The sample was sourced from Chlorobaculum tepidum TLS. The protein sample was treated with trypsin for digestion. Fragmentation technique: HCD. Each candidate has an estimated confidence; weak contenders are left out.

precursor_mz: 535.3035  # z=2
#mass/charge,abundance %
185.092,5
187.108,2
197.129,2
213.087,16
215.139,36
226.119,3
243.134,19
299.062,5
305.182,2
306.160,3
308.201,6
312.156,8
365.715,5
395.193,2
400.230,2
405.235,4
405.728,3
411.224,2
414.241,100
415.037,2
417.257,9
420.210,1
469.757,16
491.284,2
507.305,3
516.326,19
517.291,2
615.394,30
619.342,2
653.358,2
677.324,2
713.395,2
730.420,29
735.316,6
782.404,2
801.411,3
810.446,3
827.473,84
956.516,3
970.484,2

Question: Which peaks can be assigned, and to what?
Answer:
- 185.09: PD-CO internal
- 213.09: PD internal
- 215.14: a(2)+
- 243.13: b(2)+
- 308.20: y(5)++
- 312.16: PDV internal
- 365.72: y(6)++
- 400.23: y(3)-NH3+
- 405.24: y(7)-H2O++
- 405.73: y(7)-NH3++
- 411.22: PDVV internal
- 414.24: y(7)++
- 417.26: y(3)+
- 469.76: y(8)-H2O++
- 516.33: y(4)+
- 615.39: y(5)+
- 653.36: PDVVNK internal
- 713.40: y(6)-NH3+
- 730.42: y(6)+
- 810.45: y(7)-NH3+
- 827.47: y(7)+
- 956.52: y(8)+

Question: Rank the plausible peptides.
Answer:
  IEPDVVNKR	99%

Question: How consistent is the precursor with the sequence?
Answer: A theoretical m/z of 535.3037 puts the error at -0.3 ppm.